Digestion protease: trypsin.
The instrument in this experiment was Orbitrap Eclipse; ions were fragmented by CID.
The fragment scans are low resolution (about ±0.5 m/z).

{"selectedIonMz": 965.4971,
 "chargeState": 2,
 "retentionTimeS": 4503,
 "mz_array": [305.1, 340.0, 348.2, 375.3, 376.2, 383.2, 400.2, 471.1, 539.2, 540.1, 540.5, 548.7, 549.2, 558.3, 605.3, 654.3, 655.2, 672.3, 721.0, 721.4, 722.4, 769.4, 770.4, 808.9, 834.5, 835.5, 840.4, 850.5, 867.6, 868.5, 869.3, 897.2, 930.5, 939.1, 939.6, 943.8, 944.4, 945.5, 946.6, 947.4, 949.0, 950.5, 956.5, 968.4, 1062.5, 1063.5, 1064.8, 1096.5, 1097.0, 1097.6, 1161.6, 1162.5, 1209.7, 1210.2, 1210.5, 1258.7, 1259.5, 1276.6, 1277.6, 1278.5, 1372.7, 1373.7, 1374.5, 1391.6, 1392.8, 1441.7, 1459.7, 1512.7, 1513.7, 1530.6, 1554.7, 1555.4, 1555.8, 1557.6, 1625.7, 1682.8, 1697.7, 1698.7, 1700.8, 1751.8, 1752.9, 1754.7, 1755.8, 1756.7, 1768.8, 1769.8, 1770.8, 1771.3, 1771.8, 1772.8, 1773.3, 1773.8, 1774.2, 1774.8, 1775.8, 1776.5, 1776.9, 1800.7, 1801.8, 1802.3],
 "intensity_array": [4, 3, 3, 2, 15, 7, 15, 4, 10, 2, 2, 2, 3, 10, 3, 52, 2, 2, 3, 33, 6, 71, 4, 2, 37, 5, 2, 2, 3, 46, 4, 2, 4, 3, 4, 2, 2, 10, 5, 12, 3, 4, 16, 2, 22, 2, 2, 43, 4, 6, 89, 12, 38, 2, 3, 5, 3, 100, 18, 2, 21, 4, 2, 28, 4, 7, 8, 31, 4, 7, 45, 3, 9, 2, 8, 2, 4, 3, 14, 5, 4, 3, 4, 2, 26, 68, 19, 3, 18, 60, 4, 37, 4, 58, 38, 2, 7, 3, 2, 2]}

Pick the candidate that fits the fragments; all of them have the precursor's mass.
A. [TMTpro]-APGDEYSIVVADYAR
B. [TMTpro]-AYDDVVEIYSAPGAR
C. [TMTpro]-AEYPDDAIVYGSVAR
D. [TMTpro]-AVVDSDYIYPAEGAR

B; [TMTpro]-AYDDVVEIYSAPGAR. b and y ions matched in the spectrum: 3 for A, 21 for B, 5 for C and 3 for D.

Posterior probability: 99%
Explained peaks: 348.2: a1; 376.2: b1; 383.2: y4-17; 400.2: y4; 539.2: b2; 540.1: b2 M+1; 558.3: y6; 654.3: b3; 655.2: b3 M+1; 721.4: y7; 722.4: y7 M+1; 769.4: b4; 770.4: b4 M+1; 834.5: y8; 835.5: y8 M+1; 840.4: a5; 850.5: b5-18; 868.5: b5; 869.3: b5 M+1; 939.6: a6; 945.5: y9-18; 946.6: y9-18 M+1; 950.5: b6-17; 956.5: prec-18^2; 1062.5: y10; 1063.5: y10 M+1; 1096.5: b7; 1161.6: y11; 1162.5: y11 M+1; 1209.7: b8; 1258.7: y12-18; 1276.6: y12; 1277.6: y12 M+1; 1372.7: b9; 1391.6: y13; 1392.8: y13 M+1; 1441.7: b10-18; 1459.7: b10; 1512.7: b11-18; 1513.7: b11-18 M+1; 1530.6: b11; 1554.7: y14; 1755.8: b14; 1756.7: b14 M+1